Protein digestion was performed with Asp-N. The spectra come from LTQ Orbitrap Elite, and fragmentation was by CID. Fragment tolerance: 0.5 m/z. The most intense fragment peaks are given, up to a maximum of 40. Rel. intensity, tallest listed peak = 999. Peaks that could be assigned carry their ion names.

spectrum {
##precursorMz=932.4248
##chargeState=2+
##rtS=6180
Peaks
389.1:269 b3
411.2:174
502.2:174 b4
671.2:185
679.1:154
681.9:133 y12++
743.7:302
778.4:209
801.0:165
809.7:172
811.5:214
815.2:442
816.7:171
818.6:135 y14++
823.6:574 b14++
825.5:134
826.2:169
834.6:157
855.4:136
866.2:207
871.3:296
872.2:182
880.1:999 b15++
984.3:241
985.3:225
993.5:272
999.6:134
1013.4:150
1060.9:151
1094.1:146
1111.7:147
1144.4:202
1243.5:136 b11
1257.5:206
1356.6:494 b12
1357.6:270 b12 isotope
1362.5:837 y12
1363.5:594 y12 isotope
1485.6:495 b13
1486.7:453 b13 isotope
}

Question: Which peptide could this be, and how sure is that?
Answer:
- DLC[Carbamidomethyl]LPDNSEKALEC[Carbamidomethyl]LS - 0.99

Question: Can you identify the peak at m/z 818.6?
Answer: The peak at m/z 818.6 is y14++: the last 14 residues (CLPDNSEKALECLS), charge 2+.